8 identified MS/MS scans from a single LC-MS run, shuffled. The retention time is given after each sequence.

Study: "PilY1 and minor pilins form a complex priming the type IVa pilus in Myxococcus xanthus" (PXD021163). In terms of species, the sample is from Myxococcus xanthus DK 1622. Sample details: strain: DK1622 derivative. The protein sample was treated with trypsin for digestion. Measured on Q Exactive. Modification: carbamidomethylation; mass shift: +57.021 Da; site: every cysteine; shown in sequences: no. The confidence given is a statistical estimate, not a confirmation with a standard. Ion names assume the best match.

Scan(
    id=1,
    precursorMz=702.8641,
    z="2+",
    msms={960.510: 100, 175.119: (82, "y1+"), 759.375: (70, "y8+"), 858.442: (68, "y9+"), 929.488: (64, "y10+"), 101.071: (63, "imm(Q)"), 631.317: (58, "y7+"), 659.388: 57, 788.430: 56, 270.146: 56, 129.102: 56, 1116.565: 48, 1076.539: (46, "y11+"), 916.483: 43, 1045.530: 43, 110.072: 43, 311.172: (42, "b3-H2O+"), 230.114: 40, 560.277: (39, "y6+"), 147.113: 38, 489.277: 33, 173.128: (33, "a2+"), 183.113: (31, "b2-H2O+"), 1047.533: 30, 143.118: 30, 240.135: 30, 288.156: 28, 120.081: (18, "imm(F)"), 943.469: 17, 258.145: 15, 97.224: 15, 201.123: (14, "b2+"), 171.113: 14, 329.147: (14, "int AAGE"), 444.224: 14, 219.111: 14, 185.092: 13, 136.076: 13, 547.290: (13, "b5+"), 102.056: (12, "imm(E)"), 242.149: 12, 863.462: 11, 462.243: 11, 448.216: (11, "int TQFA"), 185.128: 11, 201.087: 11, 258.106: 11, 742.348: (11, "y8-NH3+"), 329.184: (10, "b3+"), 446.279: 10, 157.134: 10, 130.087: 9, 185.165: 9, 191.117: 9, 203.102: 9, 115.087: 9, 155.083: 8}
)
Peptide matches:
- VTQFAVQAGAAGER (confidence 0.99)
Elution time: 34.1 minutes

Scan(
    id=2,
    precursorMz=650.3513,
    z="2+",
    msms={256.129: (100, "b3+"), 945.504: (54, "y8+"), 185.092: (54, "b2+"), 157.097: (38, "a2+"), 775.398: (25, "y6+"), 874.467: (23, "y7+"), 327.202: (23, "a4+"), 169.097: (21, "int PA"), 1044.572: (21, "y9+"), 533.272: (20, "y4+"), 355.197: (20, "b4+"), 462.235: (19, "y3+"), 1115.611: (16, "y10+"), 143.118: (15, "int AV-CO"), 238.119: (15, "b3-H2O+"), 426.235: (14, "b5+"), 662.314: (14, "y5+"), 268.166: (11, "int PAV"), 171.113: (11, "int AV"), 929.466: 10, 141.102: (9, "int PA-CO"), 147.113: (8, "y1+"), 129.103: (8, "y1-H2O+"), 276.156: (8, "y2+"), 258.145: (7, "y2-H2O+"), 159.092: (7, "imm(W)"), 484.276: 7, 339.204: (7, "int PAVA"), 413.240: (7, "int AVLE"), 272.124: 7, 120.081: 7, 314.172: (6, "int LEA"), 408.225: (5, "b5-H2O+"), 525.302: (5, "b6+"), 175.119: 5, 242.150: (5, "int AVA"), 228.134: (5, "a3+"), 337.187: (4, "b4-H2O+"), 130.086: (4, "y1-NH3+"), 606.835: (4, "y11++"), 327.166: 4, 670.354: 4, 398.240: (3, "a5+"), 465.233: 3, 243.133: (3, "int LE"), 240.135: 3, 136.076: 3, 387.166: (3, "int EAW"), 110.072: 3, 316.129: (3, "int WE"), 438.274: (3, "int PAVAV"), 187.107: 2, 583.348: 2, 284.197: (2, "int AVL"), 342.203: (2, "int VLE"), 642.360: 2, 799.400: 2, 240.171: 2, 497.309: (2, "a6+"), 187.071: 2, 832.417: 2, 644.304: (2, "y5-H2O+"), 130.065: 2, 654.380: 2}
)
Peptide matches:
- SPAVAVLEAWEK (confidence 0.99)
Elution time: 76.5 minutes

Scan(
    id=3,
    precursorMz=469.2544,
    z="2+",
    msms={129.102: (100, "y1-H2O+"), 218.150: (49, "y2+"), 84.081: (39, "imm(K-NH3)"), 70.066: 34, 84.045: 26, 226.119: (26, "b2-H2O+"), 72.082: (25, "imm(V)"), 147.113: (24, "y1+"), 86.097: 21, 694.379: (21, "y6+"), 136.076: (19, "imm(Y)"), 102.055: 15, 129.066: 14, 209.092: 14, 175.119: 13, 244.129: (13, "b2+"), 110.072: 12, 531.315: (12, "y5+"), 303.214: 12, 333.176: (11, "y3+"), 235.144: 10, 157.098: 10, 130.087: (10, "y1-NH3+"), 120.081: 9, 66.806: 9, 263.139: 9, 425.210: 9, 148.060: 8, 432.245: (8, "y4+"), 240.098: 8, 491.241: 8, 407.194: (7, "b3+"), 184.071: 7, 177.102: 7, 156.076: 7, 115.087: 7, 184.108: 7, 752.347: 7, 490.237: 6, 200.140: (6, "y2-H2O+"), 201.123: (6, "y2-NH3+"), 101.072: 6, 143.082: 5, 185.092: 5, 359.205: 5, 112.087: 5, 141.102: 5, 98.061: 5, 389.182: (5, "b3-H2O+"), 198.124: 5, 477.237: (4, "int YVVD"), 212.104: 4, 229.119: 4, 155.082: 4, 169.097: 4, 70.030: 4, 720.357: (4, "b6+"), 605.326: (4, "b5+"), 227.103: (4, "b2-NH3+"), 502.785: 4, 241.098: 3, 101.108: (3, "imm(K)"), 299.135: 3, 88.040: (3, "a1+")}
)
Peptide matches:
- DKYVVDAK (confidence 0.99)
Elution time: 12.2 minutes

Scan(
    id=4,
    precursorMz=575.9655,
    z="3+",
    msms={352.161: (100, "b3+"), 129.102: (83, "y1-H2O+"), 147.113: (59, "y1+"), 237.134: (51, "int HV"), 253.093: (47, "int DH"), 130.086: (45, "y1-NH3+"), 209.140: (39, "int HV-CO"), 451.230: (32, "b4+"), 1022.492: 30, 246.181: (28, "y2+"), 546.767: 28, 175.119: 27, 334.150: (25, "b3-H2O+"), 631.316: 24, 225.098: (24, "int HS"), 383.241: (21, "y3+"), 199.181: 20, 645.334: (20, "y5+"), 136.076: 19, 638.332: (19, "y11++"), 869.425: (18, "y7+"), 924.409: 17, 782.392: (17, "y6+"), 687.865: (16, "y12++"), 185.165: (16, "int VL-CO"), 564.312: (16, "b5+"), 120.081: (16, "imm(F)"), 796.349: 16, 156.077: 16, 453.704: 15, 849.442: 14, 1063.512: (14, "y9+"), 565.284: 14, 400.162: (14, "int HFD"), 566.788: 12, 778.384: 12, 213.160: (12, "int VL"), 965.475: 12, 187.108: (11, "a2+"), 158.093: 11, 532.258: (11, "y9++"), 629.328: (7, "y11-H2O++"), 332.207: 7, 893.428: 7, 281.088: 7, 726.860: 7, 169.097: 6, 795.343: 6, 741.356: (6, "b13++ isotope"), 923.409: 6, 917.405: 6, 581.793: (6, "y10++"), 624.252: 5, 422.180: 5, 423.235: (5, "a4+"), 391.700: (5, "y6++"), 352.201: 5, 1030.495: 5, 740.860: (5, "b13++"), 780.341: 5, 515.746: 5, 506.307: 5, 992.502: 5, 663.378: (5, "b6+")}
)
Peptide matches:
- VDHVLVGHSHFDHVK (confidence 0.99)
Elution time: 18.8 minutes

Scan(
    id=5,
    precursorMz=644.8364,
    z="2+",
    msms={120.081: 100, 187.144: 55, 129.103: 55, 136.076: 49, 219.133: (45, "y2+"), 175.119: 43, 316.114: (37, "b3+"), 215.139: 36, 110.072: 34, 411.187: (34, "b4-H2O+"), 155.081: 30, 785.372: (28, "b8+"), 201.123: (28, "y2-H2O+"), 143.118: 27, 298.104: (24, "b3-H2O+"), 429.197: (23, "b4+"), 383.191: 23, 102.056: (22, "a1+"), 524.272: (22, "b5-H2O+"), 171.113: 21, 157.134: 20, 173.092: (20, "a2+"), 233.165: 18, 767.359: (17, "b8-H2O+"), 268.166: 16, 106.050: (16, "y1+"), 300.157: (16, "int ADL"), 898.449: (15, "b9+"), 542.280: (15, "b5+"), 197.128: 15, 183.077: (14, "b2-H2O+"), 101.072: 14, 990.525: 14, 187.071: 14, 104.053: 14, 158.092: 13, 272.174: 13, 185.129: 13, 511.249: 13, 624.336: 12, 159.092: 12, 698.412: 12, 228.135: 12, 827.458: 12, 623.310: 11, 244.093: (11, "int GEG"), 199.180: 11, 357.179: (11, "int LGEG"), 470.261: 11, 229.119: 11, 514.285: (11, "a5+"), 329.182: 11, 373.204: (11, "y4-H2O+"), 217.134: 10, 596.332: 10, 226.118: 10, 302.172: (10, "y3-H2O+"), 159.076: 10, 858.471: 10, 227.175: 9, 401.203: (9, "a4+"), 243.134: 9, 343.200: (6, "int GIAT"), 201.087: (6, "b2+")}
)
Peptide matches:
- EADLLGEGIATLS (confidence 0.99)
Elution time: 86.0 minutes

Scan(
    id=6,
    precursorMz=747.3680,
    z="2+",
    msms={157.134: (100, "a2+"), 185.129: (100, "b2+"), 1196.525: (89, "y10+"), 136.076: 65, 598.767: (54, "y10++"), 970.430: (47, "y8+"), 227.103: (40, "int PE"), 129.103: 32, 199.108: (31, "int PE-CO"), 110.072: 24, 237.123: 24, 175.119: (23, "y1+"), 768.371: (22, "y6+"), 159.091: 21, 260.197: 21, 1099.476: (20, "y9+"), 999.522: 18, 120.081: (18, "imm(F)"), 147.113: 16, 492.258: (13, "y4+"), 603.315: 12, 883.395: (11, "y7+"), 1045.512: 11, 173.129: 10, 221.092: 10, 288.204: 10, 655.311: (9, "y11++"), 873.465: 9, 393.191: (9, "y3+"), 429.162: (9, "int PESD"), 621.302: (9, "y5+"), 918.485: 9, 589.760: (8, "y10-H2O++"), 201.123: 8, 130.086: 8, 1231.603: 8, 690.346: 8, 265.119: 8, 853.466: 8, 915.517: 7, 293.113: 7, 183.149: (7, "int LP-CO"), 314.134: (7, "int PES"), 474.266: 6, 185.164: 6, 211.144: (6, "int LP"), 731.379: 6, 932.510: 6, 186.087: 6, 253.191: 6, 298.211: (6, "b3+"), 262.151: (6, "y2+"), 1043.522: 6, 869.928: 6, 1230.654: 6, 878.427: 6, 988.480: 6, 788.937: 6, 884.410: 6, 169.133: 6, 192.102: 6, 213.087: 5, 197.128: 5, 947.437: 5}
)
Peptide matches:
- ALLPESDFEVMSR (confidence 0.99)
Elution time: 73.1 minutes

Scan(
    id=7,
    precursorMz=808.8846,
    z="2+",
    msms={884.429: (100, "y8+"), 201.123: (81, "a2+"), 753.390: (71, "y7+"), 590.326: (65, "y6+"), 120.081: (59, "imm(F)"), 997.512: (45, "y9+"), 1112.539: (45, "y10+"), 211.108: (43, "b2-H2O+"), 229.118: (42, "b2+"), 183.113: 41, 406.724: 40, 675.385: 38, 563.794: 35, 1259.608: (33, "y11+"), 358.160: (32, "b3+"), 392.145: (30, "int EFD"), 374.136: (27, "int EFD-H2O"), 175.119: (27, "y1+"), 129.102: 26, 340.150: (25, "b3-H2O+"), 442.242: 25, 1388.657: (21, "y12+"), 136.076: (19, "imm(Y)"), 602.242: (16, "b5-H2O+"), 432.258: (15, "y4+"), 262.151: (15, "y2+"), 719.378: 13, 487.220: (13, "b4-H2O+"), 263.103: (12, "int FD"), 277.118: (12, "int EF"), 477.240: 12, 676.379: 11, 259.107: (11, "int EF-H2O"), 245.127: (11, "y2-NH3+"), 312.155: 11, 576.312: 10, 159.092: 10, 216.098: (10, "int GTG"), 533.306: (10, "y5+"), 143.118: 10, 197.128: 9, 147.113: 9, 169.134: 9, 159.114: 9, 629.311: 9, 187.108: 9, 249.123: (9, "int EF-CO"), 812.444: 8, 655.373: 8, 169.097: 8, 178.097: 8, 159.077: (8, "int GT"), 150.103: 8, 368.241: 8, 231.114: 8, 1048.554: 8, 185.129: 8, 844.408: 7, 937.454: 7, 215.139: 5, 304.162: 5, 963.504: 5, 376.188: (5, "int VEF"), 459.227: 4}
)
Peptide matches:
- EVEFDIMYGTGISR (confidence 0.99)
Elution time: 77.2 minutes

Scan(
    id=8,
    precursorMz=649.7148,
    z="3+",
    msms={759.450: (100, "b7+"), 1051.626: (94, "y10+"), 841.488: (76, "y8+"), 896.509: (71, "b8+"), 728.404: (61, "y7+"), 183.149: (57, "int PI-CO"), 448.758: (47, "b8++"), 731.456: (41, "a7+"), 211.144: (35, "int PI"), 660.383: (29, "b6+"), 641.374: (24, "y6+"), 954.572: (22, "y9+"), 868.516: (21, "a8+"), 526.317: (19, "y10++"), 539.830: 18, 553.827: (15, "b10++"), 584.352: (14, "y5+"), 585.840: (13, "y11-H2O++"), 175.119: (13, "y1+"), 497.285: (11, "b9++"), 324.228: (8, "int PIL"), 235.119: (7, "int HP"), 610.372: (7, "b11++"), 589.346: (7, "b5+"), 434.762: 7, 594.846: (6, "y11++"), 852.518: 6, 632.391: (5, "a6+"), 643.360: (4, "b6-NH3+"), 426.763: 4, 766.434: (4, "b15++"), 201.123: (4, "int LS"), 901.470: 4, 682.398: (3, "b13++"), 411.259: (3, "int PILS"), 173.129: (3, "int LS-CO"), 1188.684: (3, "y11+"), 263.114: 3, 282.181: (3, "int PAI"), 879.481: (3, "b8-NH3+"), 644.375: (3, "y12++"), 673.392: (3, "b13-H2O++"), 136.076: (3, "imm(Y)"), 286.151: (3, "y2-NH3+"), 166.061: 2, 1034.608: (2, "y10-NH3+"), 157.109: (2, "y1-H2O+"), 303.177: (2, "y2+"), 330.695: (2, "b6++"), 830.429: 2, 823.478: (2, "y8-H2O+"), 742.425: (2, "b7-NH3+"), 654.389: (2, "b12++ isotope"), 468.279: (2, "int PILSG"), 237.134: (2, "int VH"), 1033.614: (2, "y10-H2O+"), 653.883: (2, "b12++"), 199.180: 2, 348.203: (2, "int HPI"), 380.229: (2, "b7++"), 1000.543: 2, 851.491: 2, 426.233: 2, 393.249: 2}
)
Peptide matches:
- RVVAYAVHPILSGPAIQR (confidence 0.99)
Elution time: 51.8 minutes